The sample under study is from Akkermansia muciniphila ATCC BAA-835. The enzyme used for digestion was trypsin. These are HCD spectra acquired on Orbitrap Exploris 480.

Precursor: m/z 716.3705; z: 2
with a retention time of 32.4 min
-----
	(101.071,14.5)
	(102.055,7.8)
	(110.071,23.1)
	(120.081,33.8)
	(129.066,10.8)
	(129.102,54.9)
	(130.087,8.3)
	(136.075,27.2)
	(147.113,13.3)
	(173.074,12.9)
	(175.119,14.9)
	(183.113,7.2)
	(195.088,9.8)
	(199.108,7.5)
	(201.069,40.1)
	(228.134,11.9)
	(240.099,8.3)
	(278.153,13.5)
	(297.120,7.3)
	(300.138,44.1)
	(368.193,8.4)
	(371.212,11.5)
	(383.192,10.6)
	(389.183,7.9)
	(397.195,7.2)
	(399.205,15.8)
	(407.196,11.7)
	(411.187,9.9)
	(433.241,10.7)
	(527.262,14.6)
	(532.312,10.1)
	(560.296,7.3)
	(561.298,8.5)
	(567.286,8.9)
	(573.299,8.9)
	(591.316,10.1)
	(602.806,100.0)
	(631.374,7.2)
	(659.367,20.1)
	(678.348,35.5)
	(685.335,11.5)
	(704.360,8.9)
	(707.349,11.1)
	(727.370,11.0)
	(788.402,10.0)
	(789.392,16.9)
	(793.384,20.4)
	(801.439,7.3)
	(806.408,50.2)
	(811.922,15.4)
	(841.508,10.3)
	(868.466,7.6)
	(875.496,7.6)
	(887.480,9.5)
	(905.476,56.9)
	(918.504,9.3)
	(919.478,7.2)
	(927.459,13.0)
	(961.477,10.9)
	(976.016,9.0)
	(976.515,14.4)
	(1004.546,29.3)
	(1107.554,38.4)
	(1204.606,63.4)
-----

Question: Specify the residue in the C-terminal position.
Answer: Lysine, K.

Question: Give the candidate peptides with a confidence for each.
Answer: {"AGVPCVVQSAIEMK": "very high"}

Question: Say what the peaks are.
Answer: {"101.071": "a2", "102.055": "imm(E)", "129.066": "b2", "129.102": "y1-H2O", "130.087": "y1-NH3", "147.113": "y1", "173.074": "int(PC-CO)", "201.069": "int(PC)", "228.134": "b3", "278.153": "y2", "300.138": "int(VPC)", "389.183": "y3-H2O", "399.205": "int(VPCV)", "407.196": "y3", "527.262": "b6", "591.316": "y5", "602.806": "y11++", "678.348": "y6", "788.402": "y7-H2O", "806.408": "y7", "905.476": "y8", "1004.546": "y9", "1107.554": "y10", "1204.606": "y11"}

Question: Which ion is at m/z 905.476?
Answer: mz=905.476; ion=y8; description=the last 8 residues (VQSAIEMK), charge 1+

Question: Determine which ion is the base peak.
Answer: The annotation at m/z 602.806 is y11++, which stands for the last 11 residues (PCVVQSAIEMK), charge 2+.

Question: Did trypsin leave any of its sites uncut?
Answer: None present.